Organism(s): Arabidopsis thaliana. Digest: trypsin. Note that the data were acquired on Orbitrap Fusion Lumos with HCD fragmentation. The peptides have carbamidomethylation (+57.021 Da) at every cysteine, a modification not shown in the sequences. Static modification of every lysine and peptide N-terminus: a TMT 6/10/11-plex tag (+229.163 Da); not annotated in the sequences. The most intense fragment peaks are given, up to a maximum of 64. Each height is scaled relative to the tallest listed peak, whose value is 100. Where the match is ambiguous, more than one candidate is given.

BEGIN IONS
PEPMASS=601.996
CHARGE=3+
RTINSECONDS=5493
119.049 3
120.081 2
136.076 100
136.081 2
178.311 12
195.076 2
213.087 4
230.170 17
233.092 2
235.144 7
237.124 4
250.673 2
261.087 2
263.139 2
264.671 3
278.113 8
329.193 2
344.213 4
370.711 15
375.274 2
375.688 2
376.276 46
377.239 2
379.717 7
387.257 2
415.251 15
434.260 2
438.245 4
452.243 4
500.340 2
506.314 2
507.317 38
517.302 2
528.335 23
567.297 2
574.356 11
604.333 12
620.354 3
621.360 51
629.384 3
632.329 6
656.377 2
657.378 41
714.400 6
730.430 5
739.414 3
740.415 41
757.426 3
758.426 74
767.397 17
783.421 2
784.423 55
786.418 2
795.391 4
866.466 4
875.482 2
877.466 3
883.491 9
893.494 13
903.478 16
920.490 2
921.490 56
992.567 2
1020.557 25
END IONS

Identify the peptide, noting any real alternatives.
NALETYVYNMK - very high

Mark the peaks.
136.076 [immonium Y] | 230.170 [cleaved tag] | 235.144 [int(YV-CO)] | 263.139 [int(YV)] | 278.113 [int(YN)] | 344.213 [b1] | 376.276 [y1] | 387.257 [a2] | 415.251 [b2] | 500.340 [a3] | 507.317 [y2] | 528.335 [b3] | 604.333 [y3-NH3] | 621.360 [y3] | 629.384 [a4] | 657.378 [b4] | 730.430 [a5] | 740.415 [b5-H2O] | 758.426 [b5] | 767.397 [y4-NH3] | 784.423 [y4] | 866.466 [y5-NH3] | 883.491 [y5] | 893.494 [a6] | 903.478 [b6-H2O] | 921.490 [b6] | 992.567 [a7] | 1020.557 [b7]

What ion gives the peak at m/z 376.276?
The peak at m/z 376.276 is the ion y1, which here means the last residue (K), charge 1+.